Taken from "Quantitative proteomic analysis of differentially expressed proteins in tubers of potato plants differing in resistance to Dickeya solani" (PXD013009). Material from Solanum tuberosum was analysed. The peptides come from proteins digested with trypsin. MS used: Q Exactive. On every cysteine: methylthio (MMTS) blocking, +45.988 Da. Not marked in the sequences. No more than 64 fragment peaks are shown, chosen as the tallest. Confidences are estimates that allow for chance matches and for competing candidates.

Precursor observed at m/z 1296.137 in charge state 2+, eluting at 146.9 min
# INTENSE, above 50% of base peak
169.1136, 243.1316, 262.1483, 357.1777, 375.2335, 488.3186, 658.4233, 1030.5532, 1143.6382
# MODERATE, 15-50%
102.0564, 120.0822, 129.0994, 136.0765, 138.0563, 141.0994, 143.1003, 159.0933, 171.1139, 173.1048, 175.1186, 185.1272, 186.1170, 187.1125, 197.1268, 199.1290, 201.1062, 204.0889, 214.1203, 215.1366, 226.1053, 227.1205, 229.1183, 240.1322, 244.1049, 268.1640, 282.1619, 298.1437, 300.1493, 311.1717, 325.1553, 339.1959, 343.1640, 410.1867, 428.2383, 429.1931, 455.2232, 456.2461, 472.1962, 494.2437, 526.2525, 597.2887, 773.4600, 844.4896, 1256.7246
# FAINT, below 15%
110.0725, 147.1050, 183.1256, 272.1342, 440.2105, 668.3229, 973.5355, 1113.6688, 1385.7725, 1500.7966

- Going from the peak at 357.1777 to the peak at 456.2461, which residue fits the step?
  The separation is 99.0684, consistent with valine (V) at residue mass 99.0684.

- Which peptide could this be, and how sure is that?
  IENVEGMGNFDEILGEADGIILSR
How sure: 99%

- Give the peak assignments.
  m/z 102.0564: imm E
m/z 120.0822: imm F
m/z 171.1139: int LG
m/z 175.1186: y1
m/z 214.1203: int NV
m/z 215.1366: a2
m/z 229.1183: int VE
m/z 243.1316: b2
m/z 262.1483: y2
m/z 343.1640: int ENV
m/z 357.1777: b3
m/z 375.2335: y3
m/z 456.2461: b4
m/z 488.3186: y4
m/z 658.4233: y6
m/z 773.4600: y7
m/z 844.4896: y8
m/z 973.5355: y9
m/z 1030.5532: y10
m/z 1143.6382: y11
m/z 1256.7246: y12
m/z 1385.7725: y13
m/z 1500.7966: y14

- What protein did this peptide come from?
  Pyruvate kinase (KY290_009083, A0ABQ7WAC0), residues 257 to 280 (shared; other genes: 2).

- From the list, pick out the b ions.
  b2, b3 and b4.

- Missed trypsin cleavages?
  The peptide contains none.

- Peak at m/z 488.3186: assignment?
  What appears at m/z 488.3186 is y4, namely the last 4 residues (ILSR), charge 1+.